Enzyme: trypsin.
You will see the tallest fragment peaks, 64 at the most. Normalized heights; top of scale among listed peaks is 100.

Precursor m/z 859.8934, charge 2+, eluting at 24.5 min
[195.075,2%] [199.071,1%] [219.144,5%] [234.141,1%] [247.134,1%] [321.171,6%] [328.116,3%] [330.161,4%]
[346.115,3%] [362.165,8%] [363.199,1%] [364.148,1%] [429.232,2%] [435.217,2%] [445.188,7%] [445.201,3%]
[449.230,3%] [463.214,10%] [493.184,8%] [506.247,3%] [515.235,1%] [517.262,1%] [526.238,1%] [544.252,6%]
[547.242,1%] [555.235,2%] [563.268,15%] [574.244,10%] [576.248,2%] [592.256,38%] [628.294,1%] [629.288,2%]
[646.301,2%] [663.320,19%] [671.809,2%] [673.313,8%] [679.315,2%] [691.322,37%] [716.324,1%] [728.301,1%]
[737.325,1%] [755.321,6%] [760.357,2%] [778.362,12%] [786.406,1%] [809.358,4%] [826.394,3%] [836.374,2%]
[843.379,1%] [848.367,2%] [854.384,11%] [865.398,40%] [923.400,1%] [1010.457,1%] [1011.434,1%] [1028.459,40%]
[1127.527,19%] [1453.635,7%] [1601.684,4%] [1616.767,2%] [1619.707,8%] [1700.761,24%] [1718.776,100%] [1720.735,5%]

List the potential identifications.
VFDTEVYSNTGGQSSK
P(correct): 0.99

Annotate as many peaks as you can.
219.144 a2 | 234.141 y2 | 321.171 y3 | 330.161 int. TEV | 362.165 b3 | 364.148 int. FDT | 435.217 a4 | 445.188 int. DTEV | 445.201 b4-H2O | 449.230 y4 | 463.214 b4 | 506.247 y5 | 563.268 y6 | 574.244 b5-H2O | 592.256 b5 | 646.301 y7-H2O | 673.313 b6-H2O | 679.315 y13++ | 691.322 b6 | 728.301 y14-NH3++ | 760.357 y8-H2O | 778.362 y8 | 826.394 a7 | 836.374 b7-H2O | 848.367 y9-NH3 | 854.384 b7 | 865.398 y9 | 923.400 b8-H2O | 1010.457 y10-H2O | 1011.434 y10-NH3 | 1028.459 y10 | 1127.527 y11 | 1601.684 y15-H2O | 1619.707 y15 | 1718.776 prec

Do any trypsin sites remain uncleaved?
None were missed.

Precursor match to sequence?
m/z (calc) = 859.8970; error = -4.2 ppm.

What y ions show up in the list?
y2, y3, y4, y5, y6, y8, y9, y10, y11, y13 and y15.

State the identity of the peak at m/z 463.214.
m/z 463.214 is assigned as b4, that is, the first 4 residues (VFDT), charge 1+.